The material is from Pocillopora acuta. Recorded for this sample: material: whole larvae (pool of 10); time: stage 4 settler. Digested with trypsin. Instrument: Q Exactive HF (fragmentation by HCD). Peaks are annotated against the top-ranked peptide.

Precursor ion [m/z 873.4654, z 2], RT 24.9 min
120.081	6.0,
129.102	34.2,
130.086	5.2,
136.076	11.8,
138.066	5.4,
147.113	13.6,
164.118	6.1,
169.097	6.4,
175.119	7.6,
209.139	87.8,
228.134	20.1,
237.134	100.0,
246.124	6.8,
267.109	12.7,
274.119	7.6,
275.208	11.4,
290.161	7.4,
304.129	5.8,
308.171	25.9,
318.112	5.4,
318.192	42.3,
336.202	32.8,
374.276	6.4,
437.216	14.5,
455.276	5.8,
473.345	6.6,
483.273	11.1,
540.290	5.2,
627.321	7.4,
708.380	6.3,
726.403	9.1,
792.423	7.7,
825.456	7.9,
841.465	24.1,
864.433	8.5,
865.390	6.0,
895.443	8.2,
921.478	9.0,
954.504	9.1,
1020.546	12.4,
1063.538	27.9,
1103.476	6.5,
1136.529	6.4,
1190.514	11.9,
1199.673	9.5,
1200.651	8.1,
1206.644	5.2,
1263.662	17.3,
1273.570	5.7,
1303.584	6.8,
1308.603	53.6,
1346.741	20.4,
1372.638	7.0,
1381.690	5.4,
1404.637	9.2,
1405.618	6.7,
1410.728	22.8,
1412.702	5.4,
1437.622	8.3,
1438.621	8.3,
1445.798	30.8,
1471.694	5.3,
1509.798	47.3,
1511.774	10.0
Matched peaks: 147.113 y1 +K, 275.208 y2 +K, 374.276 y3 +V, 473.345 y4 +V, 792.423 y7 +GM[+15.9949]D, 921.478 y8 +E, 1020.546 y9 +V, 1206.644 y11 +SV, 1263.662 y12 +G, 1410.728 y13 +F, 1509.798 y14 +V, 237.134 b2 +HV, 336.202 b3 +V, 483.273 b4 +F, 540.290 b5 +G, 627.321 b6 +S, 726.403 b7 +V, 825.456 b8 +V, 954.504 b9 +E, 1273.570 b12 +GM[+15.9949]D, 1372.638 b13 +V, 129.102 y1-H2O, 130.086 y1-NH3, 1445.798 y14-CH4SO, 318.192 b3-H2O, 708.380 b7-H2O, 209.139 a2, 455.276 a4, 841.465 p-CH4SO 2+, 120.081 immonium F
Candidate: HVVFGSVVEGM[+15.9949]DVVKK
Match confidence: 0.99
Modifications: oxidation on M11; Precursor error: -1.1 ppm; Explained intensity: 61%; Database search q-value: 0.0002; Protein: Peptidyl-prolyl cis-trans isomerase (PMEA_00013129, A0AAU9WX98); Residues: 126-141; Order not fixed by the main ion series: H1-V2, G10-D12